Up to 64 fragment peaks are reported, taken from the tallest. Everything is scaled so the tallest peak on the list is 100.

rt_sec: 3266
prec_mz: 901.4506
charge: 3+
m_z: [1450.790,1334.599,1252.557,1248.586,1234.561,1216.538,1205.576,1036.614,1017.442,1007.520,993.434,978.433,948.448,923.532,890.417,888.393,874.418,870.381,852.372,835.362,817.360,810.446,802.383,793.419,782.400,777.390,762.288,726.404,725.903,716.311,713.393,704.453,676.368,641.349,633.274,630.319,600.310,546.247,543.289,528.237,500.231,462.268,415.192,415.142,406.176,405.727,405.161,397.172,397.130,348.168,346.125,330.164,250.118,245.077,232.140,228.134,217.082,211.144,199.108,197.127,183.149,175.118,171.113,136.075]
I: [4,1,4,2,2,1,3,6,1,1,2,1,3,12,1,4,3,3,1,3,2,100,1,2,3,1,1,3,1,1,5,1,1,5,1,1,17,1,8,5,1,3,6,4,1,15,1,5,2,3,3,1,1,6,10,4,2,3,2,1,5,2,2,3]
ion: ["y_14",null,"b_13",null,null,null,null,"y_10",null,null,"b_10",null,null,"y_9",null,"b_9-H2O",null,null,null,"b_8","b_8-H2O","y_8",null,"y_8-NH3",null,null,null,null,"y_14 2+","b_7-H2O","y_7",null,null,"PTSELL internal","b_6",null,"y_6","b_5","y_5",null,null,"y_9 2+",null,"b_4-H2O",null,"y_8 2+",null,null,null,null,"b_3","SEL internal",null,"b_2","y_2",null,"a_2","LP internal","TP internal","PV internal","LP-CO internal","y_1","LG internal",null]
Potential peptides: {"DETSLSTTASSATPTSELLPLGPVDGR": 0.99}
Modified residues: none; Elemental formula: C113H188N30O46; Monoisotopic mass: 2701.3294 Da; Bond coverage: 15 of 26; Organism: Homo sapiens; Residues the ladder does not order: D1-E2, S4-L5, A9-S10, S11-T13, P14-E17, P23-D25

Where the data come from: Organism of origin: Homo sapiens. Peptide fragmentation: HCD.